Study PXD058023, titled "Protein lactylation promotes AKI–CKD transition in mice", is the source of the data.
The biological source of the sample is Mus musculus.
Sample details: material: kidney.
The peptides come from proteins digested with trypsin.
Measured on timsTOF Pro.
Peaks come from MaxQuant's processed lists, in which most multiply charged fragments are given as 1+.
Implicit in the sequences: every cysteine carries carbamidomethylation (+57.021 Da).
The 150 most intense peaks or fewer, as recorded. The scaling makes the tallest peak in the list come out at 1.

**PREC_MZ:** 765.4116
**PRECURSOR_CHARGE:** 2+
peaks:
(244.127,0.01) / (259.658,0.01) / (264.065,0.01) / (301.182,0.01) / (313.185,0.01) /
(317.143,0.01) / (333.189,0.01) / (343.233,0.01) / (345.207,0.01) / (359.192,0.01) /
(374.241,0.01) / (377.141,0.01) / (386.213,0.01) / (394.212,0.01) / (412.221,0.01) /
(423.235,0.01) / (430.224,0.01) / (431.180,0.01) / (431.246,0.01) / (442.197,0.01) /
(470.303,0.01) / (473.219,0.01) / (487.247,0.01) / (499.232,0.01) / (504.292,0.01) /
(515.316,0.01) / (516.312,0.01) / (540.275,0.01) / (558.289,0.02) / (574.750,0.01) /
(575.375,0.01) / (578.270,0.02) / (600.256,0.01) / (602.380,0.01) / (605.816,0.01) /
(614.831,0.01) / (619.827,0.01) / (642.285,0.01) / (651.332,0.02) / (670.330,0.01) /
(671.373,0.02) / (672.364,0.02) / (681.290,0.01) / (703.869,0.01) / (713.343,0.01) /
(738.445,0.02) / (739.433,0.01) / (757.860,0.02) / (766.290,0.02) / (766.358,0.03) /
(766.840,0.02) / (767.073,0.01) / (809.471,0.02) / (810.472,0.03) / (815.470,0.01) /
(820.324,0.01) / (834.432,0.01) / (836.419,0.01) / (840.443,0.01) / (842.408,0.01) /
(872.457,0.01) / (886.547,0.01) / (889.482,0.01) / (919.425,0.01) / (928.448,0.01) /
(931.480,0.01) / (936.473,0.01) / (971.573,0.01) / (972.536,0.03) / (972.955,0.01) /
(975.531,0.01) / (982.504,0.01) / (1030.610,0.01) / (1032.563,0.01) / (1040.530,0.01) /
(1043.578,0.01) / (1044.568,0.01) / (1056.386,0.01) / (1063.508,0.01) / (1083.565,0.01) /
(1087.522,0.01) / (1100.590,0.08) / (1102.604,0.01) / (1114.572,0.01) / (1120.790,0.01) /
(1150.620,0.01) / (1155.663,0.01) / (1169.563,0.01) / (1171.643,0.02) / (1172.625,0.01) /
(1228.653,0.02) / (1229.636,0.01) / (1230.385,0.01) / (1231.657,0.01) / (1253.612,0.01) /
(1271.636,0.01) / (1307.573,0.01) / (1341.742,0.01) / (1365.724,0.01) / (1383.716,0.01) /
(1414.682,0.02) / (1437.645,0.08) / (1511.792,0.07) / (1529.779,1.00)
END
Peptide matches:
* STIGAGAYAYK(+86.04)TIK (highly likely, 85%)
Mods: hydroxyisobutyrylation on K11
Elemental formula: C70H112N16O22
Precursor mass error: -3.3 ppm
Intensity explained: 16%
Backbone bonds with an ion: 11 of 13
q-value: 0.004
Source protein: Apoptosis-inducing factor 1, mitochondrial (Aifm1, Q9Z0X1)
Stretches of unproven order: S1-T2, T12-I13
Fragment ions: y9 = 1100.590, y7 = 972.536, b7 = 558.289, y6 = 809.471, y12++ = 671.373, y5 = 738.445, y11 = 1228.653, y10 = 1171.643, y8 = 1043.578, y4 = 575.375, b7-H2O = 540.275, b6 = 487.247, y11-H2O++ = 605.816, y11++ = 614.831, y9-NH3 = 1083.565, y12 = 1341.742, b13-H2O = 1365.724, b13 = 1383.716, b5-H2O = 412.221, b5 = 430.224, y3-H2O = 343.233, b4 = 359.192, b11 = 1169.563, b12-NH3 = 1253.612